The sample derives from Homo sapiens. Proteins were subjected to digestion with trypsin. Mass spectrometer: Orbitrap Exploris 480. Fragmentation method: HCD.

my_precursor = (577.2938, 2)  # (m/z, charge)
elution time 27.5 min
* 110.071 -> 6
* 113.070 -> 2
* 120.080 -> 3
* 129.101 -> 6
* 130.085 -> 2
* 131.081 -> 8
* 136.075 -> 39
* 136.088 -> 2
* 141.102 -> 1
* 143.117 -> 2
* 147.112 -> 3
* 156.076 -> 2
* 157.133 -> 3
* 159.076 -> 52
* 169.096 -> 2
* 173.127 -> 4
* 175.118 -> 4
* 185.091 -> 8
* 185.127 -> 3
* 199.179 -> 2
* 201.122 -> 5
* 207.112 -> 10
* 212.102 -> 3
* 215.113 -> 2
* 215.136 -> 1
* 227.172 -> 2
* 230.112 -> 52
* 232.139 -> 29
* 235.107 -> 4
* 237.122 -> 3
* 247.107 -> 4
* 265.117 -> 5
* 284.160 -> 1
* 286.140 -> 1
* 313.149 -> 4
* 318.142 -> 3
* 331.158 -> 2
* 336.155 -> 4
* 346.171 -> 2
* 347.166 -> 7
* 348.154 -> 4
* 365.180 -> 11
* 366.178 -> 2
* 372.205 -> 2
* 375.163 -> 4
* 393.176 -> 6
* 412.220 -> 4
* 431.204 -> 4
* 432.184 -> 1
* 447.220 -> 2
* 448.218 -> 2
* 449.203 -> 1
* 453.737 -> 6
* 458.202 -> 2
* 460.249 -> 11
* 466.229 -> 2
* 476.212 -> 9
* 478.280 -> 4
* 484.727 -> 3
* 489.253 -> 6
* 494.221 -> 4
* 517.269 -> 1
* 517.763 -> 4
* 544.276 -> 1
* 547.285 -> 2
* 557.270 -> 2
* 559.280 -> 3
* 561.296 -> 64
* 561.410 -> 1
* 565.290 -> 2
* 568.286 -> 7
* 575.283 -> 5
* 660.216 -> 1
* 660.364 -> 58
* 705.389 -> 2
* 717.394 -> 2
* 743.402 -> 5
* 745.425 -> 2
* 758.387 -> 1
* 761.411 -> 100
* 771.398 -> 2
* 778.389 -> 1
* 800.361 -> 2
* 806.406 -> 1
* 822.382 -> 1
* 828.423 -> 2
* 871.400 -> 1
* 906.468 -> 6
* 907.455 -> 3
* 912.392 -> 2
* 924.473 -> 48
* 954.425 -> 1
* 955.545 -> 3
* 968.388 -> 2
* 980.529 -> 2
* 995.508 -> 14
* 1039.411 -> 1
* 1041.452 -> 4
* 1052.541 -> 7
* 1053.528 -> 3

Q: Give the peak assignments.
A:
y1 +R: 175.118
y2 +G: 232.139
y3 +D: 347.166
y4 +L: 460.249
y5 +T: 561.296
y6 +V: 660.364
y7 +T: 761.411
y8 +Y: 924.473
y9 +A: 995.508
y10 +G: 1052.541
b2 +TG: 159.076
b3 +A: 230.112
b4 +Y: 393.176
b5 +T: 494.221
y2-17: 215.113
y7-18: 743.402
y7-18^2: 372.205
y8-18: 906.468
y8-17: 907.455
y8-18^2: 453.737
y9-18^2: 489.253
y10-18^2: 517.763
b3-18: 212.102
b4-18: 375.163
b5-18: 476.212
b6-18: 575.283
a2: 131.081
a4: 365.180
a5: 466.229
precursor-18^2: 568.286
int TV-28: 173.127
int TV: 201.122
int AY-28: 207.112
int TL: 215.136
int AY: 235.107
int YT-28: 237.122
int YT-18: 247.107
int YT: 265.117
int LDG: 286.140
int AYT-18: 318.142
int AYT: 336.155
immonium Y: 136.075

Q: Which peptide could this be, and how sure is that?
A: TGAYTVTLDGR - high

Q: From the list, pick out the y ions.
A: y1, y2, y3, y4, y5, y6, y7, y8, y9 and y10.

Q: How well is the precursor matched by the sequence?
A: The expected m/z is 577.2960, making the error -3.9 ppm.